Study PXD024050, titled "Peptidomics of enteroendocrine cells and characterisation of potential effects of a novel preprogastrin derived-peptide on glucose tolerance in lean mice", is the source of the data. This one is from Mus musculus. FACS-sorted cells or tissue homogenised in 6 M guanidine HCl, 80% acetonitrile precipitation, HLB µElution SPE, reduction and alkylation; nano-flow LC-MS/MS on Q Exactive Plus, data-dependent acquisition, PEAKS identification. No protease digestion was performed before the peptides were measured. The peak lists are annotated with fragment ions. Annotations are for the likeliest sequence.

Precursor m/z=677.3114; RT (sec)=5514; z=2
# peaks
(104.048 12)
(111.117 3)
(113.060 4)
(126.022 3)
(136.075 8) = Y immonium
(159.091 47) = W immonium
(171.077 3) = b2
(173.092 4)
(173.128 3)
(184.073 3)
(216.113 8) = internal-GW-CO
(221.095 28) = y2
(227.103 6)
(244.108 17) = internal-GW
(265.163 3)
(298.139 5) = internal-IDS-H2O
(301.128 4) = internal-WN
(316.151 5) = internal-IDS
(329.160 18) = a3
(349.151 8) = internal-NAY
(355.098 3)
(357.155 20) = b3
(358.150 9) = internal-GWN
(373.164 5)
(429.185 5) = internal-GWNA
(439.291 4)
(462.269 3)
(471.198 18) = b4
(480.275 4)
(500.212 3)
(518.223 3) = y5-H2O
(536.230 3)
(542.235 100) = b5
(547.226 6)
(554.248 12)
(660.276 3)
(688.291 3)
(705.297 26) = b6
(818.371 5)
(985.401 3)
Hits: {"[+42.0106]-AGWNAYIDSLMA": 0.99}
Molecular formula: C61H88N14O19S | Calculated monoisotopic mass: 1352.6071 Da | Mass error: +0.9 ppm | Bonds covered: 6 of 11 | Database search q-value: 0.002 | Protein match: Profilin-1 (Pfn1, P62962) | Protein's organism: Mus musculus